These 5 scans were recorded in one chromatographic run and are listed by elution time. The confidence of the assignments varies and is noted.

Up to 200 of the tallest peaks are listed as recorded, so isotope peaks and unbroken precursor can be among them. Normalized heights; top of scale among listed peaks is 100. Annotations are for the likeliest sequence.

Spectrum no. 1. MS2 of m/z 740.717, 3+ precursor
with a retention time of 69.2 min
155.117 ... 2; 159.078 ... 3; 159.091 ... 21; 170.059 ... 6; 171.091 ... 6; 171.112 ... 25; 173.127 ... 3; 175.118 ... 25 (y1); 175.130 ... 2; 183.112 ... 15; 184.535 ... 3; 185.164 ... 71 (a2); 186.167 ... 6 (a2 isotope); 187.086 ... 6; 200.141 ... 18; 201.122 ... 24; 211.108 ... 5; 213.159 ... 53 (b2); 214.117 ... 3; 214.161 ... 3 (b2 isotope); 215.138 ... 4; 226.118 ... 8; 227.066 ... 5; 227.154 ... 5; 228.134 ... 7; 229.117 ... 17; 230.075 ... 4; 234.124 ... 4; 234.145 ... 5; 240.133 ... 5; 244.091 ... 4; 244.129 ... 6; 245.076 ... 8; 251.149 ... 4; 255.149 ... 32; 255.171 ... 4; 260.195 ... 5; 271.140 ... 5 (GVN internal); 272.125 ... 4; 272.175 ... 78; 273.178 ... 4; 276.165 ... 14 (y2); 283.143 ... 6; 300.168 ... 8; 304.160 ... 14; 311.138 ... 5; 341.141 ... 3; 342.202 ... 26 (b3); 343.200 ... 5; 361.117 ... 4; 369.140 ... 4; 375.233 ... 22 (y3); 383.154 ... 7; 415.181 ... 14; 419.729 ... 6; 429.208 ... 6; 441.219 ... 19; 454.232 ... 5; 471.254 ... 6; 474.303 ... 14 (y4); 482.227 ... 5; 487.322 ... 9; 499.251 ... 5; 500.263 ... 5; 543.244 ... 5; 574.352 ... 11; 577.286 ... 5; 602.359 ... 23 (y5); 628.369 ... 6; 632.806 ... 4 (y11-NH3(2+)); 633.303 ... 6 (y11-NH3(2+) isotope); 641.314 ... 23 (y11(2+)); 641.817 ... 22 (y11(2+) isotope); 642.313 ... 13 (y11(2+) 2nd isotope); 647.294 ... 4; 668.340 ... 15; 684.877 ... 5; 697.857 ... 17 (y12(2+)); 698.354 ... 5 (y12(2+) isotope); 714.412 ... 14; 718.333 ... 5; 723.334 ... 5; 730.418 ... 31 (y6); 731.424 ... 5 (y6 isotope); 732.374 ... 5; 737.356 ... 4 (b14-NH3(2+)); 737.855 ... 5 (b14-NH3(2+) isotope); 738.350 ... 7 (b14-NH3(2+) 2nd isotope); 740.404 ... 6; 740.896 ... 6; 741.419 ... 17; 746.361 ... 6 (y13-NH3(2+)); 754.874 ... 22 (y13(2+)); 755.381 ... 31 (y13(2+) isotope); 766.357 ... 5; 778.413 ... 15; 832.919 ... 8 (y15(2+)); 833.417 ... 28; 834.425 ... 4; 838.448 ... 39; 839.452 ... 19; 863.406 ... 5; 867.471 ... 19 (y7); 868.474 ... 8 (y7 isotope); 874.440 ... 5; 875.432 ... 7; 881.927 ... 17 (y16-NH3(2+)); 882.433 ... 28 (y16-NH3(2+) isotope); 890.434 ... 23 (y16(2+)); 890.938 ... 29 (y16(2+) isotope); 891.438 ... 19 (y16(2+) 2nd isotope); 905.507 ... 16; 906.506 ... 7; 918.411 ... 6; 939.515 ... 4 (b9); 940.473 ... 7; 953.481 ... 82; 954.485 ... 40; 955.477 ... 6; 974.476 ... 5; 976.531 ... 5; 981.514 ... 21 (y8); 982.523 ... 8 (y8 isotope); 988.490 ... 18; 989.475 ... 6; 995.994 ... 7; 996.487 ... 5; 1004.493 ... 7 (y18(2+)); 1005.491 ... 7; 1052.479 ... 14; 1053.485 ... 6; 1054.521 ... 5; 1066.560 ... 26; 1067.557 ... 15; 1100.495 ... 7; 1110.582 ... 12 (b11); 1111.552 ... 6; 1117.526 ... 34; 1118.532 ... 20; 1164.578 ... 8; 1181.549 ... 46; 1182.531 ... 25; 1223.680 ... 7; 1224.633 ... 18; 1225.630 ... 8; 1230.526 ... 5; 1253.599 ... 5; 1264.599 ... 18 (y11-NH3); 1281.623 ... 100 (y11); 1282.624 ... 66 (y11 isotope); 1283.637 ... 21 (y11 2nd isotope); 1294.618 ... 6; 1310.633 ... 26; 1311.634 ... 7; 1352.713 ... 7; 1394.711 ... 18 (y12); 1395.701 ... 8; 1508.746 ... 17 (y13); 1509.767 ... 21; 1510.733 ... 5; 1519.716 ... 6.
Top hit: IVEVN[+0.9840]GVNIGNENHQQVVTR
Estimated confidence: 0.95

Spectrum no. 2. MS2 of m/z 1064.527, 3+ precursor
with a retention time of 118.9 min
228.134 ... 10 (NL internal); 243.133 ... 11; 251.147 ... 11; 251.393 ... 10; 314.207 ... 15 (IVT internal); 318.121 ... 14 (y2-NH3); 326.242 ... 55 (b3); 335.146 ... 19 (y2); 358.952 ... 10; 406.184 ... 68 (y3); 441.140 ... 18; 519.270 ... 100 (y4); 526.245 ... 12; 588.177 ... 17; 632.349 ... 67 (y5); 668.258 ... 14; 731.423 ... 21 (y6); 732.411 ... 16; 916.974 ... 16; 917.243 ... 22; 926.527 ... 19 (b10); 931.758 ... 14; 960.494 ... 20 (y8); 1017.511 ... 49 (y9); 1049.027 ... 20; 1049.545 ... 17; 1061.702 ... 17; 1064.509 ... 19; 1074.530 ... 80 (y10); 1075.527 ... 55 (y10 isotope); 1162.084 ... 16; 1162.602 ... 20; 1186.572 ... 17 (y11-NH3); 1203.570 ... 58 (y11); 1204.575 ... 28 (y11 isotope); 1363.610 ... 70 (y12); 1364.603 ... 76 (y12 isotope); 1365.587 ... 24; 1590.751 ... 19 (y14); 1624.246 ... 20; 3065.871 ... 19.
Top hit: VIIVTGANTGIGYAAAQ[+0.9840]NLC[+57.0215]EGGNDVILAC[+57.0215]R
Estimated confidence: 0.30
Also possible: VIIVTGANTGIGYAAAQNLC[+57.0215]EGGNDVILAC[+57.0215]R at M+1 (0.25); VIIVTGANTGIGYAAAQN[+0.9840]LC[+57.0215]EGGNDVILAC[+57.0215]R (0.25); VIIVTGAN[+0.9840]TGIGYAAAQNLC[+57.0215]EGGNDVILAC[+57.0215]R (0.10)
Either deamidation, or the instrument picked a heavier isotope.

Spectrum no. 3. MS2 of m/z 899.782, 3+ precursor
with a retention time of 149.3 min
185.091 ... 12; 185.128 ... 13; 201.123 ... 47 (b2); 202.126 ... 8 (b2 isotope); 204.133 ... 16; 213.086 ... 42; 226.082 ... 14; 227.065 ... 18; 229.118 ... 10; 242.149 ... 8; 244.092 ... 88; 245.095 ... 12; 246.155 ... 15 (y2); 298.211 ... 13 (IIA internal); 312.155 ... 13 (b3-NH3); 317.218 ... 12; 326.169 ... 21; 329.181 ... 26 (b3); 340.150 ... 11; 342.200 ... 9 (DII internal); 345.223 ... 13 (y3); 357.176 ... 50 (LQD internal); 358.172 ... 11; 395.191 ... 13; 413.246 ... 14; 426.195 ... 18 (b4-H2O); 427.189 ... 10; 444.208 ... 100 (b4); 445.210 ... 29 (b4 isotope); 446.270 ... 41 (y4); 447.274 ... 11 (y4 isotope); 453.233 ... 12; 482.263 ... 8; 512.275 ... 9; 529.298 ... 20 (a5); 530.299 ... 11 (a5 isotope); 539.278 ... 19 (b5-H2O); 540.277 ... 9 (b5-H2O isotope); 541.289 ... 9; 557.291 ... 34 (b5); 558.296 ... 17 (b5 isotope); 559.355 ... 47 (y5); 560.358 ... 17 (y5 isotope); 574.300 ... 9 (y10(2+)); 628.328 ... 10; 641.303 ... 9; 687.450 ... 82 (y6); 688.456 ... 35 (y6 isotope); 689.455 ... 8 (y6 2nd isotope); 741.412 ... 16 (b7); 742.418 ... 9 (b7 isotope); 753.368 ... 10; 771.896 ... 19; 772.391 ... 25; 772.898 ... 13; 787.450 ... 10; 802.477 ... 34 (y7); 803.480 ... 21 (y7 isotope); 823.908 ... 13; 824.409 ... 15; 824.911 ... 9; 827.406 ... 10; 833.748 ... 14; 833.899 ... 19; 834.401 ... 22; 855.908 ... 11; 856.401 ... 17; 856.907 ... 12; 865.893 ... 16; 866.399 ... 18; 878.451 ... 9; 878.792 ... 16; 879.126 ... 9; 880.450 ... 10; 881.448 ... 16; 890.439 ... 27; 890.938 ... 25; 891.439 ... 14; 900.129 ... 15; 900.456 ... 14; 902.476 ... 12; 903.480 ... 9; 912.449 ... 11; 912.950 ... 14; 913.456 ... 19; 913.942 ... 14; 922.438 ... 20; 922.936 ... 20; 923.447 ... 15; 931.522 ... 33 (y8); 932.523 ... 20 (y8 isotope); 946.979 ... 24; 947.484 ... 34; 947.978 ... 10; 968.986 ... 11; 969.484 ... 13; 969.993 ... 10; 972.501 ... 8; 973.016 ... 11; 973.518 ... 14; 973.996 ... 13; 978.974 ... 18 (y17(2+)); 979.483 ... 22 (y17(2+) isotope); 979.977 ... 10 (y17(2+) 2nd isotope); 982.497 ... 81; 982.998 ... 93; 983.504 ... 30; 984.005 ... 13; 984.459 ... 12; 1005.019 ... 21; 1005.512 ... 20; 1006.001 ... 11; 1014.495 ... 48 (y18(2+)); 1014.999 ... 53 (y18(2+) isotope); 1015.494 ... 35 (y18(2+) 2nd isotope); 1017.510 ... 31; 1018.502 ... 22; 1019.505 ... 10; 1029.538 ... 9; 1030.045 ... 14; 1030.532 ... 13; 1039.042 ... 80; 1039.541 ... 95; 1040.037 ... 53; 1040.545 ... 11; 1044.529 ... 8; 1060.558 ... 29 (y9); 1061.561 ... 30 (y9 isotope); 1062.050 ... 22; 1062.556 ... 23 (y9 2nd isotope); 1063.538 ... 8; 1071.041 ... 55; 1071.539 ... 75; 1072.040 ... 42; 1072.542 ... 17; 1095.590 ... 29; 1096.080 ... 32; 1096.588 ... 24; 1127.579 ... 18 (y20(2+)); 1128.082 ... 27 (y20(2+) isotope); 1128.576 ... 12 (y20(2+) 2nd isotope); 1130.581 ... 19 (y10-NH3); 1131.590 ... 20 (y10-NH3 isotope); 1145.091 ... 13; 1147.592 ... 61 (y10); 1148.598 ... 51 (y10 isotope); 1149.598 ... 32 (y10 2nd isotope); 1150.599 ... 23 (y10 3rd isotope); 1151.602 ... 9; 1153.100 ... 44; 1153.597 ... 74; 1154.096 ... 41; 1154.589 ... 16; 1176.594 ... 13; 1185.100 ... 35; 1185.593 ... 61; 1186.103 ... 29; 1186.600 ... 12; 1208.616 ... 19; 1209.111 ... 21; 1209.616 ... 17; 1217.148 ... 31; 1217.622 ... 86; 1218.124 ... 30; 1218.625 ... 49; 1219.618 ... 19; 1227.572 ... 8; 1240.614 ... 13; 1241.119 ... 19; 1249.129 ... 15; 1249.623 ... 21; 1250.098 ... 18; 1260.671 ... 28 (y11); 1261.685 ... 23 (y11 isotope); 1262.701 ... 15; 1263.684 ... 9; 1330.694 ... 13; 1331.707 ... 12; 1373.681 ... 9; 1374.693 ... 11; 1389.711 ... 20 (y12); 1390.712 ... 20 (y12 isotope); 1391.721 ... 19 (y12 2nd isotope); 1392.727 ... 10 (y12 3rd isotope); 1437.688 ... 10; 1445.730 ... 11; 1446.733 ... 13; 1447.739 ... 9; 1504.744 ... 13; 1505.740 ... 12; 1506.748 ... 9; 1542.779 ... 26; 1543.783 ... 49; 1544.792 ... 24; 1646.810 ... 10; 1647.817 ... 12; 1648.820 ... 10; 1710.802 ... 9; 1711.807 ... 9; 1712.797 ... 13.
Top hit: SLQDIIAILGMDELSEEDKLTVAR plus a calcium ion in place of two protons (+37.947 Da), site not determined
Estimated confidence: 0.90

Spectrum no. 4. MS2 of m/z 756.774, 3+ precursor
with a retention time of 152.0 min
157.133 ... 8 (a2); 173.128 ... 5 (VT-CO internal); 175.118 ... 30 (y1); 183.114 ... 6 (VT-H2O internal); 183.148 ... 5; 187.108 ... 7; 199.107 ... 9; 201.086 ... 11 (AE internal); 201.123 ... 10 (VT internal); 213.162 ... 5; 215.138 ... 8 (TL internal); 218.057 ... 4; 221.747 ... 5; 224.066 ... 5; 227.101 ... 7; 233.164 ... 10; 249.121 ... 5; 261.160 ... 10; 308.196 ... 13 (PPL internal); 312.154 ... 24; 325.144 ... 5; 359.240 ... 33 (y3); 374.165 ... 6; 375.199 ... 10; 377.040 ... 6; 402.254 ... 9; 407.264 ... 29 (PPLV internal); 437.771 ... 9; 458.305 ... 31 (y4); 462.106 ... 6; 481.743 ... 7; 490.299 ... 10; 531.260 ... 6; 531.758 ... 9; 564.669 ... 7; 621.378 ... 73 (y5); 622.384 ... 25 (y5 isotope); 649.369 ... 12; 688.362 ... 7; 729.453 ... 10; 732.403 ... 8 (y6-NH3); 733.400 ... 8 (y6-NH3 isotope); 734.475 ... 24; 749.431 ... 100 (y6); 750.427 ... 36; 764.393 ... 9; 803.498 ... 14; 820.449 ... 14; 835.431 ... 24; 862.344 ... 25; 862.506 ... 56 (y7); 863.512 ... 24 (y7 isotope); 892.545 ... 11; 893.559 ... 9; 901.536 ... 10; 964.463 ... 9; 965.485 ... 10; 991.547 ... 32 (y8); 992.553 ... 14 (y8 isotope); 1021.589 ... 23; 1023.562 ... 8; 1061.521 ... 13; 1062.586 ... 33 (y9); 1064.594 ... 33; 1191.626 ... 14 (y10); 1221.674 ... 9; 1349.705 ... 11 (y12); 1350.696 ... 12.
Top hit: LAPPLVTLLSAEAEIQYVALR at M+1
Estimated confidence: 0.99

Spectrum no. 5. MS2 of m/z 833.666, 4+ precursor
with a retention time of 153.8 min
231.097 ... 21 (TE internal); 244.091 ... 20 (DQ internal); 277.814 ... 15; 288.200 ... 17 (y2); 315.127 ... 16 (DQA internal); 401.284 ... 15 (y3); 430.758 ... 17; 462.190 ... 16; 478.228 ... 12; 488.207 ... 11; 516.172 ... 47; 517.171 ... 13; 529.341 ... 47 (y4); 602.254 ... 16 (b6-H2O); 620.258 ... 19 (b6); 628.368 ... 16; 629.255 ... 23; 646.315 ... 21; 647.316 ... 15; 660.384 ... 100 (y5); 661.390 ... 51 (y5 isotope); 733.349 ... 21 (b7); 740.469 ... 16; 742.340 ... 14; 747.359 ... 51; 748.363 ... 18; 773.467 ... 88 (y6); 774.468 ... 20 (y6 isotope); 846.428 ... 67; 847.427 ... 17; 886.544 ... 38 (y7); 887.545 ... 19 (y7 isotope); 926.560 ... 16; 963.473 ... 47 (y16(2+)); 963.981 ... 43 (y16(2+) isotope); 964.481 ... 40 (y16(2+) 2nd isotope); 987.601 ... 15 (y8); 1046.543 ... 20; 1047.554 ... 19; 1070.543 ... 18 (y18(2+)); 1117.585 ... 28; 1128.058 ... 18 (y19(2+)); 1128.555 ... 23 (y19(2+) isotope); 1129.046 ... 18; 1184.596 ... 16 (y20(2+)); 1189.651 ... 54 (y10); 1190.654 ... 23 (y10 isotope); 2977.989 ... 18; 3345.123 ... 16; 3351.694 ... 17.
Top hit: SAFDQAITELDTLNEDSYKDSTLIMQLLR at M+1
Estimated confidence: 0.99

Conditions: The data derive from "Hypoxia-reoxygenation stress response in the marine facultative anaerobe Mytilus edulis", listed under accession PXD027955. Origin (species): Mytilus edulis. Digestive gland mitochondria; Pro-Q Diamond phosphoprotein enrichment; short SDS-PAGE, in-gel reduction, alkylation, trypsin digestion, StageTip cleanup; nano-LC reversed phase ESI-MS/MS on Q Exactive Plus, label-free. Experimental condition: material: digestive gland mitochondria; extract: phosphoprotein enrichment; treatment: normoxic control. Protein cleavage by trypsin.